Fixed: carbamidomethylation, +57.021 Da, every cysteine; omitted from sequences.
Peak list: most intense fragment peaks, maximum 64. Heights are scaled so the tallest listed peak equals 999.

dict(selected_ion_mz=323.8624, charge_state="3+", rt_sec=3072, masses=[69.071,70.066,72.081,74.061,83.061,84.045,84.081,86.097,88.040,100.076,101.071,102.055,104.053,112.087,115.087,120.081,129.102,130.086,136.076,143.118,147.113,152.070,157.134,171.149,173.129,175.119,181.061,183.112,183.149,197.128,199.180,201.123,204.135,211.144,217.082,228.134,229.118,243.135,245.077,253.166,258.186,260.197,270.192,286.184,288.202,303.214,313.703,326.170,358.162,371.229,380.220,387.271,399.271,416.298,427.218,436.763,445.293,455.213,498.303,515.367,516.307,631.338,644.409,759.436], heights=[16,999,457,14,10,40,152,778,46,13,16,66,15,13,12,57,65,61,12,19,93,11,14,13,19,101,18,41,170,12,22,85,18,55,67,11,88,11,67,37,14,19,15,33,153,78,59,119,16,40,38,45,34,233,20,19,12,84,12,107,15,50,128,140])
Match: PLDEVLRK
Estimated confidence: probable
PTMs: none; Monoisotopic mass: 968.5655 Da; Precursor mass error: -0.1 ppm; Residues the ladder does not order: none
Identified fragments: y1 at 147.113; y1(2+) at 74.061; y2 at 303.214; y3 at 416.298; y4 at 515.367; y4(2+) at 258.186; y5 at 644.409; y6 at 759.436; y6(2+) at 380.220; y7(2+) at 436.763; b2 at 211.144; b3 at 326.170; b4 at 455.213; y1-H2O at 129.102; y1-NH3 at 130.086; y2-NH3 at 286.184; y3-NH3 at 399.271; y5-H2O(2+) at 313.703; a2 at 183.149; a4 at 427.218; internal LD-CO at 201.123; internal DE-CO at 217.082; internal LD at 229.118; internal DE at 245.077; internal LR at 270.192; internal LDE at 358.162; internal EVLR at 498.303; Imm-P at 70.066; Imm-V at 72.081; Imm-E-H2O at 84.045; Imm-K-NH3 at 84.081; Imm-L/I at 86.097; Imm-D at 88.040; Imm-E at 102.055; Imm-R-NH3 at 112.087

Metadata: The biological material was derived from Mus musculus. The sample: material: inferior vena cava tissue; time: postoperative day 7. Protein cleavage by trypsin. The instrument was Q Exactive HF.